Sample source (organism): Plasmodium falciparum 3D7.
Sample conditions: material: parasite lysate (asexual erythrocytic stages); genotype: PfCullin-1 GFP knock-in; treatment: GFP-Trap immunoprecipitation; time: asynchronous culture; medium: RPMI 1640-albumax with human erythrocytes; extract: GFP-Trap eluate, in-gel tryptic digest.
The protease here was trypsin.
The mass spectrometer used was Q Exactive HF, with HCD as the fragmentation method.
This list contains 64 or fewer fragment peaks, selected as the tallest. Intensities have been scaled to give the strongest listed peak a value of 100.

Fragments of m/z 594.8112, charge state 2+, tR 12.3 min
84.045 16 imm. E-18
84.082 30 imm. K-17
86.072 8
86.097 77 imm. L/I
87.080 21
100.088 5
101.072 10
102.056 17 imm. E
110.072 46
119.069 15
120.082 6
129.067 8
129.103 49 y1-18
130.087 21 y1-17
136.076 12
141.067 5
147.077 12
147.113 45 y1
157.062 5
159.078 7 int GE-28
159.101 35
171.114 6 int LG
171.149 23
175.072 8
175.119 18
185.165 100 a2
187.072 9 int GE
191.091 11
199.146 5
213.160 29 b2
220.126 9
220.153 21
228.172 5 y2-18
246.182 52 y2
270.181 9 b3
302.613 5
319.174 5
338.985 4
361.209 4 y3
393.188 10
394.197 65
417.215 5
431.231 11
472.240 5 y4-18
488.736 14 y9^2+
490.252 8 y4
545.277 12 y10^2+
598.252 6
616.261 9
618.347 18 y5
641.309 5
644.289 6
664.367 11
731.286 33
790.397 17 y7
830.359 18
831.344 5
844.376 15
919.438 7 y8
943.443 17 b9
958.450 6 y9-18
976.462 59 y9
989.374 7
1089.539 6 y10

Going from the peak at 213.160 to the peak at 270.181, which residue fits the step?
The difference is 57.021, which corresponds to glycine (G), residue mass 57.021.

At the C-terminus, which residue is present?
Lysine, i.e. K.

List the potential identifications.
VLGEGDKEDVK - 0.99

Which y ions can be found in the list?
y1, y2, y3, y4, y5, y7, y8, y9 and y10.

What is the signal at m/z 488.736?
The peak at m/z 488.736 is y9^2+: the last 9 residues (GEGDKEDVK), charge 2+.

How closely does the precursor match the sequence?
The theoretical value, m/z 594.8090, yields a relative error of +3.8 ppm.